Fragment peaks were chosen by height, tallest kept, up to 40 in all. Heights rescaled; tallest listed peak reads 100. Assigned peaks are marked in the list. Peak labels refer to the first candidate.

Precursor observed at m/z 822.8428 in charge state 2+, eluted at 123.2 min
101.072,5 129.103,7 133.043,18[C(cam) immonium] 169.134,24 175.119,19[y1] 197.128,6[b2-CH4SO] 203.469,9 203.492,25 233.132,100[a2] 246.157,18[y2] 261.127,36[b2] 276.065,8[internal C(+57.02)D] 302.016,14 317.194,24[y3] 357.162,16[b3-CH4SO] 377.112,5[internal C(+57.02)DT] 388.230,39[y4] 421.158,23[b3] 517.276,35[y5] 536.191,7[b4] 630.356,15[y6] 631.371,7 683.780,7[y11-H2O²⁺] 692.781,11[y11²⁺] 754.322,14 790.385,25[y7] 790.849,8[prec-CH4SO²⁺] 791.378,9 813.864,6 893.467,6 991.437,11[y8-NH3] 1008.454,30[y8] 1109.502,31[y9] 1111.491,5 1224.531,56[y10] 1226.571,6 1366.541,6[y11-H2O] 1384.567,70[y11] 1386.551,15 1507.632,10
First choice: M(+15.99)LC(+57.02)DTW(+31.99)C(+57.02)IEAAAR, fairly confident
Modifications: oxidation on M1, carbamidomethylation on C3, dioxidation on W6 and carbamidomethylation on C7; Elemental formula: C66H105N19O24S3; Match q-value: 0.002; Species: Homo sapiens; Precursor neutral mass: 1643.671 Da

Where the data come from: Species of origin: Homo sapiens. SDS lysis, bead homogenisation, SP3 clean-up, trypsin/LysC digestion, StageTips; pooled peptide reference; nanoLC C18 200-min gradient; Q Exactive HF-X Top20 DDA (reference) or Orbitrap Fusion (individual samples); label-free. The sample: run type: pooled QC; method: Q Exactive HF-X, label-free data-dependent acquisition, unfractionated. Digestion: trypsin. Precursors were fragmented using HCD.